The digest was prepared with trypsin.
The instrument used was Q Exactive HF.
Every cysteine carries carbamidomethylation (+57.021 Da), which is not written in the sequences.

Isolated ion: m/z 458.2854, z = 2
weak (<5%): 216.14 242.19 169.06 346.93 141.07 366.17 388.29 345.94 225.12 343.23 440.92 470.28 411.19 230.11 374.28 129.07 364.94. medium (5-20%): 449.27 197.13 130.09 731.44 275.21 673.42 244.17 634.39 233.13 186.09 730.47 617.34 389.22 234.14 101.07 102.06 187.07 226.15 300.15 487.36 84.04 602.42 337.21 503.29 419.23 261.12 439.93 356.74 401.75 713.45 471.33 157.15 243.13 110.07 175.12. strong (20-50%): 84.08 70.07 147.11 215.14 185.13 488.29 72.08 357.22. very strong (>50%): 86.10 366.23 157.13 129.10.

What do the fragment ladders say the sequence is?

A precursor at m/z 458.2854 with charge 2+ means a neutral mass of 914.556 Da.

y series, read from the C-terminus, beginning at water plus a proton (19.018):
y1 147.11: +128.09 = K
y2 244.17: +97.06 = P
y3 343.23: +99.06 = V
y4 471.33: +128.10 = K
y5 634.39: +163.06 = Y
y6 731.44: +97.05 = P
End of the y ladder to MH+: 184.12 = a gap that fits A + L/I (order open)

Combined: (184.12 Da)PYKVPK. These steps give only the mass of each gap.

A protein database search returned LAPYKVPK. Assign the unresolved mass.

184.12: LA, 184.121 by calculation
Its calculated mass is 914.559 Da, and the precursor gives 914.556.

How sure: almost certain, 99%
Ion assignments:
y(1)+ 147.11
y(2)+ 244.17
y(3)+ 343.23
y(4)+ 471.33
y(5)+ 634.39
y(6)+ 731.44
y(6)++ 366.23
y(7)++ 401.75
b(2)+ 185.13
y(1)-H2O+ 129.10
y(1)-NH3+ 130.09
y(2)-H2O+ 226.15
a(2)+ 157.13
prec-H2O++ 449.27
internal VP 197.13
internal PY-CO 233.13
internal PY 261.12
internal PYK 389.22
internal PYKV 488.29
Imm-P 70.07
Imm-V 72.08
Imm-K-NH3 84.08
Imm-L/I 86.10